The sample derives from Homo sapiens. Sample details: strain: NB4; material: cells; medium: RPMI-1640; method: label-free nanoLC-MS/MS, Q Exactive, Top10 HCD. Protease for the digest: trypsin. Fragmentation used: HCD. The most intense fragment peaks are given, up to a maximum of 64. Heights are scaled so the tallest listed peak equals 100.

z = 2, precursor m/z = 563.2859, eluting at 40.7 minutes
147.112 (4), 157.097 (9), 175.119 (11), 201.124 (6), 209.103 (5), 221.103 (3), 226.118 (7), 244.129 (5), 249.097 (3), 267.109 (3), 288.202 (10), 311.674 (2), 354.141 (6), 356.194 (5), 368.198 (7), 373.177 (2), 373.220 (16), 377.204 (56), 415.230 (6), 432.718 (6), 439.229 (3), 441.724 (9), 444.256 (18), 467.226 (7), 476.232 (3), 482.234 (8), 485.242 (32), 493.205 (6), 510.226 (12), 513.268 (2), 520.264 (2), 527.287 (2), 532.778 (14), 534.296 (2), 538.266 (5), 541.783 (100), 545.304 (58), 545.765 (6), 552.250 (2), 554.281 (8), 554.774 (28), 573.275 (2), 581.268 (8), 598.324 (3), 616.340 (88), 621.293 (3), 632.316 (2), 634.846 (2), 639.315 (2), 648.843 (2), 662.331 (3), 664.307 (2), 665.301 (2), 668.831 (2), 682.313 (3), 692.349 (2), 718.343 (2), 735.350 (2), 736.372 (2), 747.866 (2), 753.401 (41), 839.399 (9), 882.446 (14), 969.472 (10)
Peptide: (carb)-LSEHATAPTR (confidence 0.99)
Modifications: carbamylation on the N-terminus
Calculated mass: 1124.5574 Da
Species: Homo sapiens
Precursor neutral mass: 1124.557 Da
Residues the ladder does not order: P8-T9
Ions assigned: 616.340 -> y6 | 545.304 -> y5 | 377.204 -> y7(2+) | 753.401 -> y7 | 485.242 -> y9(2+) | 554.774 -> precursor-NH3(2+) | 444.256 -> y4 | 373.220 -> y3 | 882.446 -> y8 | 510.226 -> b4 | 175.119 -> y1 | 969.472 -> y9 | 441.724 -> y8(2+) | 157.097 -> b1 | 482.234 -> a4 | 554.281 -> precursor-H2O(2+) | 581.268 -> b5 | 226.118 -> b2-H2O | 467.226 -> b9-H2O(2+) | 368.198 -> y7-H2O(2+) | 354.141 -> int SEH | 432.718 -> y8-H2O(2+) | 244.129 -> b2 | 209.103 -> int HA | 356.194 -> y3-NH3 | 267.109 -> int EH | 598.324 -> y6-H2O | 476.232 -> b9(2+) | 249.097 -> int EH-H2O | 682.313 -> b6 | 664.307 -> b6-H2O | 736.372 -> y7-NH3 | 527.287 -> y5-H2O | 373.177 -> b3 | 735.350 -> b7-H2O